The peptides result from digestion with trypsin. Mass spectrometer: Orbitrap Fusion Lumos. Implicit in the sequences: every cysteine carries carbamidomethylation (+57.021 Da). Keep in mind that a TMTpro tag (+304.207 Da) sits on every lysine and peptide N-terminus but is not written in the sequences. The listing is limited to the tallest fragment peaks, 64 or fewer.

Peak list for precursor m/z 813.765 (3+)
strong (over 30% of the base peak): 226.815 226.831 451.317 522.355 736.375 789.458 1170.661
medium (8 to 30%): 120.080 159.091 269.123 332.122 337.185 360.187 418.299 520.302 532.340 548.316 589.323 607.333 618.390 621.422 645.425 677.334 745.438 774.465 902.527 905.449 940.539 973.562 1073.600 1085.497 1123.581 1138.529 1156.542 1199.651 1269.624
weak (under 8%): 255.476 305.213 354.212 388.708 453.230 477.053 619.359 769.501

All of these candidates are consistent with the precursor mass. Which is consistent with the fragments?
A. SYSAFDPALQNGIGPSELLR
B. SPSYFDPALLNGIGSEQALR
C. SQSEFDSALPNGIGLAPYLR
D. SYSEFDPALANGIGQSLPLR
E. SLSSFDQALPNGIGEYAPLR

It's C: SQSEFDSALPNGIGLAPYLR. Matched b and y ion counts: 0 for A, 0 for B, 11 for C, 1 for D and 1 for E.

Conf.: confident
Peaks accounted for: 120.080: immonium F, 269.123: internal-PNG, 305.213: whole tag, 520.302: b2, 548.316: y4, 589.323: b3-H2O, 607.333: b3, 619.359: y5, 736.375: b4, 789.458: y7, 902.527: y8, 1073.600: y10, 1085.497: b7, 1138.529: b8-H2O, 1156.542: b8, 1170.661: y11, 1269.624: b9